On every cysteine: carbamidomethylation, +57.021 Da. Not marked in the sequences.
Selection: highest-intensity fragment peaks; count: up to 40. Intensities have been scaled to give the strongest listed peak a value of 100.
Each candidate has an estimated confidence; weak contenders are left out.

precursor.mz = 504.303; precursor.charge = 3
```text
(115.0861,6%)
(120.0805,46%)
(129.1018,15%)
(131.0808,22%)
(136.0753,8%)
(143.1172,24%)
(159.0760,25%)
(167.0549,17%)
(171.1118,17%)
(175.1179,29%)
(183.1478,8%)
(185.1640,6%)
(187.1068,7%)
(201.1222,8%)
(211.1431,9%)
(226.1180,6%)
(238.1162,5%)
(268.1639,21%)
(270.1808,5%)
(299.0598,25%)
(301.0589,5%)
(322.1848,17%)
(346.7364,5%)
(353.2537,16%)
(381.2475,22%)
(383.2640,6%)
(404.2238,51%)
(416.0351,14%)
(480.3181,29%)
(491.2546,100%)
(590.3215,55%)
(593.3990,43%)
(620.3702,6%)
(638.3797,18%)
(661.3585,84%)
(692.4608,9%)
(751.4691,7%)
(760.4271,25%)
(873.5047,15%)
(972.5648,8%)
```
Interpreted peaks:
y5 491.2546
y7 661.3585
y6 590.3215
y4 404.2238
int. PLGIVL 593.3990
int. PLGIV 480.3181
y1 175.1179
y8 760.4271
b2 159.0760
int. LG-CO 143.1172
int. PLGI 381.2475
a2 131.0808
int. PLG 268.1639
b7 638.3797
int. LG 171.1118
y9 873.5047
int. PL 211.1431
y10 972.5648
int. PL-CO 183.1478
int. VS 187.1068
b8 751.4691
int. LGIV 383.2640
b7-H2O 620.3702
int. GIV 270.1808
b3-H2O 238.1162
Possible identities: {"ASPLGIVLVAVSGTAR": 0.99}
Modifications: none | Formula: C67H119N19O20 | Theoretical neutral mass: 1509.8879 Da | Backbone bonds with an ion: 9 of 15 | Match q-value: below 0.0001 | From protein: Uncharacterized protein (PHATRDRAFT_47229, B7G2X4) | Measured neutral mass: 1509.887 Da

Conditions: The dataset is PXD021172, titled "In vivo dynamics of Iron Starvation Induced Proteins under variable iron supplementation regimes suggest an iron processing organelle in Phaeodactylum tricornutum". This sample is of Phaeodactylum tricornutum origin. Sample details: material: cells. The digesting enzyme was trypsin. Acquisition instrument: Q Exactive Plus.